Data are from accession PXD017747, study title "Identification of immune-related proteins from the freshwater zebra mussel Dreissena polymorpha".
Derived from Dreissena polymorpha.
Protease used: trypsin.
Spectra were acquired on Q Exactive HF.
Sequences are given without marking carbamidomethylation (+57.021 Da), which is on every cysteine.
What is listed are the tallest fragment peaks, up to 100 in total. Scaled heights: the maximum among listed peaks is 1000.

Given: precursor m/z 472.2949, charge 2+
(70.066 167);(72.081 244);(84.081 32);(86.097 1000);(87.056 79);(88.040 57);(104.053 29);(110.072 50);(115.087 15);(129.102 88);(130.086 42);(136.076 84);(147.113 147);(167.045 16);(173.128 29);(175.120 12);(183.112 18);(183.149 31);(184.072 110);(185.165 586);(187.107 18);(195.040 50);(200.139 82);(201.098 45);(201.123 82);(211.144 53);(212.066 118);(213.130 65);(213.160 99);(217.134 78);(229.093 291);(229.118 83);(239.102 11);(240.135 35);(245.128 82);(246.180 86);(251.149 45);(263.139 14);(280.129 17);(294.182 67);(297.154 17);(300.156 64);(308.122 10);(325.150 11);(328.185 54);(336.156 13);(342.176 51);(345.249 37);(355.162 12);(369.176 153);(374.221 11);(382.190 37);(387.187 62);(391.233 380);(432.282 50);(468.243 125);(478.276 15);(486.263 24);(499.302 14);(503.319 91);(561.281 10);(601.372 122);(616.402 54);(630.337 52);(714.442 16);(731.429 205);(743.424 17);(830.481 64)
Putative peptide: LVDIASVVK
Assignment confidence: 99%
PTMs: none | Formula: C43H78N10O13 | Precursor error: +0.3 ppm | Backbone bonds with an ion: 7 of 8 | Source protein: cystathionine gamma-lyase (DPMN_174791, A0A9D4E7T7) | Neutral mass: 942.575 Da | Order not shown by the fragments: L1-V2
Fragment assignments: {"y1": 147.113, "y2": 246.180, "y3": 345.249, "y4": 432.282, "y5": 503.319, "y6": 616.402, "y7": 731.429, "b2": 213.160, "b3": 328.185, "y1-H2O": 129.102, "y1-NH3": 130.086, "a2": 185.165, "internal SV": 187.107, "internal DI-CO": 201.123, "internal DI": 229.118, "internal DIA": 300.156, "internal DIAS": 387.187, "imm V": 72.081, "imm K-NH3": 84.081, "imm L/I": 86.097, "imm D": 88.040}